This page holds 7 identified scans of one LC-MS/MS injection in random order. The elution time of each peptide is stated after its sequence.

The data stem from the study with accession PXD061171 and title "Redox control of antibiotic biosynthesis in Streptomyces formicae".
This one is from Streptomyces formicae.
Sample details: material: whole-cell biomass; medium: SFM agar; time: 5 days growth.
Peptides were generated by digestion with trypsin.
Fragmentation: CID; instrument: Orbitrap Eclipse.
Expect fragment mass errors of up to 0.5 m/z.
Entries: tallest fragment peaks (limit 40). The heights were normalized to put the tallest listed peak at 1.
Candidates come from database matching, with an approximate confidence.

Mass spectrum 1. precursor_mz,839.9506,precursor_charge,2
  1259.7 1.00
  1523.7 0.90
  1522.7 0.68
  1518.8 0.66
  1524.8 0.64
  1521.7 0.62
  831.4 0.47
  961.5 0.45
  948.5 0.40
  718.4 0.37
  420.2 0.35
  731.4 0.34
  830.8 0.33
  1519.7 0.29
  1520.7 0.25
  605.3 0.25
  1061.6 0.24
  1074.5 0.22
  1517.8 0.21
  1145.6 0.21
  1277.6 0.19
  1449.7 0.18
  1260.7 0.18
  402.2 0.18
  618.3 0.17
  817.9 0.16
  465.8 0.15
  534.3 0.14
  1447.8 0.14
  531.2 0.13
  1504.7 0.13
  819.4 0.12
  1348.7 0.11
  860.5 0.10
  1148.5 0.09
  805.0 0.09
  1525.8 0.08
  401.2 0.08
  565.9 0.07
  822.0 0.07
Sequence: [TMTpro]-DNAITELSEAVGR
Estimated probability: 99%
Assignments: 402.2 [y_4], 420.2 [b_1], 531.2 [y_5], 534.3 [b_2], 605.3 [b_3], 618.3 [y_6], 718.4 [b_4], 731.4 [y_7], 819.4 [b_5], 831.4 [p-H2O++], 860.5 [y_8], 948.5 [b_6], 961.5 [y_9], 1061.6 [b_7], 1074.5 [y_10], 1145.6 [y_11], 1148.5 [b_8], 1259.7 [y_12], 1277.6 [b_9], 1348.7 [b_10], 1447.8 [b_11], 1504.7 [b_12]
Eluted at 79.2 min

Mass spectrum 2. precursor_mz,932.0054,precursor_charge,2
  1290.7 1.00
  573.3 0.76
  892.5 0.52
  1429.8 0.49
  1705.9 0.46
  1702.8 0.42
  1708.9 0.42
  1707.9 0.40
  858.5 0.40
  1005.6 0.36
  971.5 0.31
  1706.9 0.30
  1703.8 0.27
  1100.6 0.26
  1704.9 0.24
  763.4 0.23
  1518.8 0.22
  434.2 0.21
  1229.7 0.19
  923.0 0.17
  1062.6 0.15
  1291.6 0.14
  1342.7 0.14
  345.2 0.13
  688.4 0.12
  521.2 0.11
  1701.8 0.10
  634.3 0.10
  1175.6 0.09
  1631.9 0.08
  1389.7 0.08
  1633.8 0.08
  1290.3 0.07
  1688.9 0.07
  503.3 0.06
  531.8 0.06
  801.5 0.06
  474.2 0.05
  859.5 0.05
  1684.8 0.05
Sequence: [TMTpro]-ESLEEIGLDVELGR
Estimated probability: 99%
Assignments: 345.2 [y_3], 434.2 [b_1], 474.2 [y_4], 503.3 [b_2-H2O], 521.2 [b_2], 573.3 [y_5], 634.3 [b_3], 688.4 [y_6], 763.4 [b_4], 801.5 [y_7], 858.5 [y_8], 859.5 [y_8 isotope], 892.5 [b_5], 923.0 [p-H2O++], 971.5 [y_9], 1005.6 [b_6], 1062.6 [b_7], 1100.6 [y_10], 1175.6 [b_8], 1229.7 [y_11], 1290.7 [b_9], 1291.6 [b_9 isotope], 1342.7 [y_12], 1389.7 [b_10], 1429.8 [y_13], 1518.8 [b_11], 1631.9 [b_12], 1688.9 [b_13]
Eluted at 87.3 min

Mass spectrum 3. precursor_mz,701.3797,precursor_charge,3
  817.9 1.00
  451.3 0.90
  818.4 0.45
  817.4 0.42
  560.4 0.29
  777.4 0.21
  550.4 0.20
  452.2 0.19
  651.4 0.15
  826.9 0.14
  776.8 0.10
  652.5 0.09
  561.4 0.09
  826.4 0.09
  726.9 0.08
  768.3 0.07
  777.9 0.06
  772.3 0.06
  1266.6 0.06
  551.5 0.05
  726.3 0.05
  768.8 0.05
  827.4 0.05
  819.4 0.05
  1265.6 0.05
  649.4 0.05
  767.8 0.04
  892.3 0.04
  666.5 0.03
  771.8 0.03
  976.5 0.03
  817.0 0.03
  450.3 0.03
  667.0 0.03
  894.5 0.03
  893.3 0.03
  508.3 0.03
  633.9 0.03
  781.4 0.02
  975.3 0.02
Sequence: [TMTpro]-AAIPGFDC[Carbamidomethyl]EWTVK[TMTpro]
Estimated probability: 99%
Assignments: 451.3 [y_1], 452.2 [y_1 isotope], 550.4 [y_2], 551.5 [y_2 isotope], 560.4 [b_3], 561.4 [b_3 isotope], 651.4 [y_3], 726.3 [b_10++], 767.8 [b_11-H2O++], 771.8 [y_10++], 776.8 [b_11++], 817.9 [b_12-H2O++], 826.9 [b_12++], 976.5 [b_7], 1265.6 [b_9]
Eluted at 88.4 min

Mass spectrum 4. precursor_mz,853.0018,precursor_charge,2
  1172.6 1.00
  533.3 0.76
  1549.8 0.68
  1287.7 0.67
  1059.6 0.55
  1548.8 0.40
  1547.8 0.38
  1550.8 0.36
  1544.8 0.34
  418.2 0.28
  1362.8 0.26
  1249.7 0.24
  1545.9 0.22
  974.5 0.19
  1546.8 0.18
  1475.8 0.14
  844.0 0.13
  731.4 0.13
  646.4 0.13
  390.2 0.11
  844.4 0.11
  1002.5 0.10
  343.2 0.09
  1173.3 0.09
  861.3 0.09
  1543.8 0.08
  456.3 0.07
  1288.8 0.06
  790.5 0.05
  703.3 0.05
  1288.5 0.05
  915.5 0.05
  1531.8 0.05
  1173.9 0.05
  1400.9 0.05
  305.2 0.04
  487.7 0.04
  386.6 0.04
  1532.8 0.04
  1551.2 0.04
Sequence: [TMTpro]-IDIGSAIFQIPAR
Estimated probability: 99%
Assignments: 343.2 [y_3], 390.2 [a_1], 418.2 [b_1], 456.3 [y_4], 533.3 [b_2], 646.4 [b_3], 703.3 [b_4], 731.4 [y_6], 790.5 [b_5], 844.0 [p-H2O++], 861.3 [b_6], 915.5 [y_8], 974.5 [b_7], 1002.5 [y_9], 1059.6 [y_10], 1172.6 [y_11], 1249.7 [b_9], 1287.7 [y_12], 1362.8 [b_10]
Eluted at 93.5 min

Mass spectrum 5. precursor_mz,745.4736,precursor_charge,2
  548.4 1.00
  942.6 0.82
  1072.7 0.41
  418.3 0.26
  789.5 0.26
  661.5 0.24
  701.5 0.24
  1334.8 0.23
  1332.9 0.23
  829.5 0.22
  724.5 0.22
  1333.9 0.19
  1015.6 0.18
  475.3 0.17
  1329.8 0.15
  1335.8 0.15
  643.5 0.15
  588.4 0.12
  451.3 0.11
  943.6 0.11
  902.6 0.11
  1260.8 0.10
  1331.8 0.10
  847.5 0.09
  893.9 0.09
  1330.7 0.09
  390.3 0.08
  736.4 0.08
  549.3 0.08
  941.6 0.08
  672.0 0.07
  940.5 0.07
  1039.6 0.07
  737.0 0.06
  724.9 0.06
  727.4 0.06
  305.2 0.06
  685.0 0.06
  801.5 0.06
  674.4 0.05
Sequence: [TMTpro]-LGPAWLPK[TMTpro]
Estimated probability: 99%
Assignments: 390.3 [a_1], 418.3 [b_1], 451.3 [y_1], 475.3 [b_2], 548.4 [y_2], 549.3 [y_2 isotope], 643.5 [b_4], 661.5 [y_3], 736.4 [p-H2O++], 801.5 [a_5], 829.5 [b_5], 847.5 [y_4], 942.6 [b_6], 943.6 [b_6 isotope], 1015.6 [y_6], 1039.6 [b_7], 1072.7 [y_7]
Eluted at 83.5 min

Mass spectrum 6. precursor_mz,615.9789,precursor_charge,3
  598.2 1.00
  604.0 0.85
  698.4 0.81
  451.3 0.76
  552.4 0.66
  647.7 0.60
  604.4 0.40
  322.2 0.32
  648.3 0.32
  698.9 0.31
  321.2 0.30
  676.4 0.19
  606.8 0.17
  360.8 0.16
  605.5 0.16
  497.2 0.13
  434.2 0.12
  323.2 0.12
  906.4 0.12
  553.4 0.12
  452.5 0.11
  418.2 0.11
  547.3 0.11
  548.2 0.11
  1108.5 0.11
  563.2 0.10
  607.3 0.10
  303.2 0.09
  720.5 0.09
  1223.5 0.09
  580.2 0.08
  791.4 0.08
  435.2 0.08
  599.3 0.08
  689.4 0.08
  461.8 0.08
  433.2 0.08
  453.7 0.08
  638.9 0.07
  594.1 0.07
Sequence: [TMTpro]-EIEDDSDDATK[TMTpro]
Estimated probability: 99%
Assignments: 418.2 [y_5-H2O++], 433.2 [y_1-H2O], 434.2 [b_1], 451.3 [y_1], 452.5 [y_1 isotope], 461.8 [y_6-H2O++], 497.2 [b_6++], 547.3 [b_2], 552.4 [y_2], 553.4 [y_2 isotope], 638.9 [b_9-H2O++], 647.7 [b_9++], 676.4 [b_3], 689.4 [b_10-H2O++], 698.4 [b_10++], 720.5 [y_4-H2O], 791.4 [b_4], 906.4 [b_5], 1108.5 [b_7], 1223.5 [b_8]
Eluted at 49.7 min

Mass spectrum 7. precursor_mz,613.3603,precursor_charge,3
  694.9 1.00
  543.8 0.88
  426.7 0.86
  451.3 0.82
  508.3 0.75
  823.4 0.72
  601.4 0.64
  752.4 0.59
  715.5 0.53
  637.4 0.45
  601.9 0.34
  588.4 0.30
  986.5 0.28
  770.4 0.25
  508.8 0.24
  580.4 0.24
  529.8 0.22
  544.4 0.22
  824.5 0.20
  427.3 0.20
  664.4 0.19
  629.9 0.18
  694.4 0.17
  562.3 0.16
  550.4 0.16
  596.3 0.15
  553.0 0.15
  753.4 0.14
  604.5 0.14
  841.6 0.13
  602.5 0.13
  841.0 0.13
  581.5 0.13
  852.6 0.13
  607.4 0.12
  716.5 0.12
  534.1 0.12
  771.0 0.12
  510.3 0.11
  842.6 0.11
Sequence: [TMTpro]-IALLHYADGEK[TMTpro]
Estimated probability: 99%
Assignments: 426.7 [b_5++], 451.3 [y_1], 508.3 [b_6++], 543.8 [b_7++], 562.3 [y_7++ or y_2-H2O], 580.4 [y_2], 601.4 [b_8++], 607.4 [p-H2O+++], 629.9 [b_9++], 637.4 [y_3], 694.4 [b_10++], 715.5 [b_4], 716.5 [b_4 isotope], 752.4 [y_4], 753.4 [y_4 isotope], 823.4 [y_5], 824.5 [y_5 isotope], 852.6 [b_5], 986.5 [y_6]
Eluted at 74.4 min